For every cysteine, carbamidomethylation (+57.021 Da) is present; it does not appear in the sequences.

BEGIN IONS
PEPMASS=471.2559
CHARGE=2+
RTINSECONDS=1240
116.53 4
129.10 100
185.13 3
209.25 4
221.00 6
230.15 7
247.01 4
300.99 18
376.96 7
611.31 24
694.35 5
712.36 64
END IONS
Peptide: TKTTSTFR
Confidence: more likely than not
Marked peaks: 611.31 y5 | 712.36 y6 | 230.15 b2 | 694.35 y6-H2O

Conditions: This one is from Homo sapiens. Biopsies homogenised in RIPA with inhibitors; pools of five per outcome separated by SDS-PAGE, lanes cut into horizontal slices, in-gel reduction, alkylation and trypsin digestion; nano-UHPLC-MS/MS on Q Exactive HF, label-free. Recorded for this sample: run type: fraction series; material: kidney cortex biopsy, pooled; fraction: gel slice 24. Enzyme: trypsin. The measurements were made on Q Exactive HF.